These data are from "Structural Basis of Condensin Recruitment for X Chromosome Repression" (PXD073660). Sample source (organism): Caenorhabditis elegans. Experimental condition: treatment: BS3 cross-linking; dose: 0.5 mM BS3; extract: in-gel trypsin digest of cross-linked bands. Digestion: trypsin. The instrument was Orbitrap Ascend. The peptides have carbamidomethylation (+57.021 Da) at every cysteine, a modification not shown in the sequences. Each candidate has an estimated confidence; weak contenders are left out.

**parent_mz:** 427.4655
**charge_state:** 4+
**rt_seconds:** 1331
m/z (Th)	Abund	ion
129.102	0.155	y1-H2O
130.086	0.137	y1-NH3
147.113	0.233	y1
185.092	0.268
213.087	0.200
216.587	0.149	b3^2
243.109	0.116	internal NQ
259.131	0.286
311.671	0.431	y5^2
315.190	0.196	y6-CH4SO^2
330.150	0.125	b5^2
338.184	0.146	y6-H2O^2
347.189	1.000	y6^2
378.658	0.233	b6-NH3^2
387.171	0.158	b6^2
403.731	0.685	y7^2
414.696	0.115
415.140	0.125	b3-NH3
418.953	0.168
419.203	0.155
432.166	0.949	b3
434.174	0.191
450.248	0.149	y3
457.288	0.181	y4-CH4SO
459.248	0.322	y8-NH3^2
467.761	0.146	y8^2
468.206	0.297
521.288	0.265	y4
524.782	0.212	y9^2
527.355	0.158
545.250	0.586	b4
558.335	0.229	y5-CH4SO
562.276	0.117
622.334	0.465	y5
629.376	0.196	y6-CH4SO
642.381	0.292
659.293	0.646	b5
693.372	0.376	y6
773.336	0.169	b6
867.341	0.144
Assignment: CRDLNNQLATAM[Oxidation]RK, probability 99%
Mods: oxidation on M12 | Molecular formula: C67H119N25O23S2 | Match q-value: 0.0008 | Measured neutral mass: 1705.833 Da